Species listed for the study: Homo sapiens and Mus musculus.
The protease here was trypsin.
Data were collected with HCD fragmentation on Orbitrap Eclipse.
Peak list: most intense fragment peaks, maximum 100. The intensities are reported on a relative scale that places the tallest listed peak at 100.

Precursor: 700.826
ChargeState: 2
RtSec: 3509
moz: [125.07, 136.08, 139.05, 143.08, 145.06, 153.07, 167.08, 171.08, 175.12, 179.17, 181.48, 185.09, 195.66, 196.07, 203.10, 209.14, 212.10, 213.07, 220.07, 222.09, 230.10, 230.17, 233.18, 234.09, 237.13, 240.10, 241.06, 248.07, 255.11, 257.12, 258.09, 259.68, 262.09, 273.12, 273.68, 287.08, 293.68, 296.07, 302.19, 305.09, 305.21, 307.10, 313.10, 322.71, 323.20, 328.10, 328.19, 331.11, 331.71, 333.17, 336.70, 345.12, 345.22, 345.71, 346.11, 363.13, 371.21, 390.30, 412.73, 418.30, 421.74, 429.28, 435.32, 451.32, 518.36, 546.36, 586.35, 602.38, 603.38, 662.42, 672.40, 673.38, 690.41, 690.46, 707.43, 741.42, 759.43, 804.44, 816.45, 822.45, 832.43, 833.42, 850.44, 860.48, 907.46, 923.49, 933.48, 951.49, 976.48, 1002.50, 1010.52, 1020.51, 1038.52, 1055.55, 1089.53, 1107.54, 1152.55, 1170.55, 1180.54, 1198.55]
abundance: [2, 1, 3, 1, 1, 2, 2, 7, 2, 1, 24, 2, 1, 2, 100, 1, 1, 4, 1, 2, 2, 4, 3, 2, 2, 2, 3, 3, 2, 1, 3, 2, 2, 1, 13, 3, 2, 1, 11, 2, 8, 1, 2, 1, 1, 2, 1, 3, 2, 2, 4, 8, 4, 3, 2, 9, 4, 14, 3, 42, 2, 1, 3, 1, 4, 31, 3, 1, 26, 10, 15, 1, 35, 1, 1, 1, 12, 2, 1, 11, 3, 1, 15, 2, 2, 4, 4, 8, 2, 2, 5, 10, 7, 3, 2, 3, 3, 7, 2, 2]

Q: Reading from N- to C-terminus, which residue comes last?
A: S, serine.

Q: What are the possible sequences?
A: [TMTpro]-LQGSC[Carbamidomethyl]TSC[Carbamidomethyl]PS
How sure: firm, 99%
Alternative assignments: n/a

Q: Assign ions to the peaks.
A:
- int(GS), 145.06
- y2-H2O, 185.09
- y2, 203.10
- int(SC[Carbamidomethyl]-CO), 220.07
- int(C[Carbamidomethyl]P-CO), 230.10
- int(C[Carbamidomethyl]T-CO), 234.09
- int(SC[Carbamidomethyl]), 248.07
- int(QGS-H2O), 255.11
- int(C[Carbamidomethyl]P), 258.09
- int(C[Carbamidomethyl]T), 262.09
- int(QGS), 273.12
- int(GSC[Carbamidomethyl]-H2O), 287.08
- int(GSC[Carbamidomethyl]), 305.09
- tag ion, 305.21
- y3-H2O, 345.12
- y3, 363.13
- a1, 390.30
- b1, 418.30
- a2, 518.36
- b2, 546.36
- b3-NH3, 586.35
- b3, 603.38
- a4, 662.42
- b4-H2O, 672.40
- b4-NH3, 673.38
- b4, 690.41
- a5, 822.45
- b5-H2O, 832.43
- b5-NH3, 833.42
- b5, 850.44
- a6, 923.49
- b6-H2O, 933.48
- b6, 951.49
- a7, 1010.52
- b7-H2O, 1020.51
- b7, 1038.52
- a8, 1170.55
- b8-H2O, 1180.54
- b8, 1198.55

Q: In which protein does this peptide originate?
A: NFU1 iron-sulfur cluster scaffold homolog, mitochondrial (NFU1, Q9UMS0, Homo sapiens), residues 206 to 215; the same sequence is also encoded elsewhere (other genes: 1).

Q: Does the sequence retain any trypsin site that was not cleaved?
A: No.

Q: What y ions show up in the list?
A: y2 and y3.

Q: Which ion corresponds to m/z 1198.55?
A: At m/z 1198.55 the ion is b8, which denotes the first 8 residues (LQGSCTSC), charge 1+.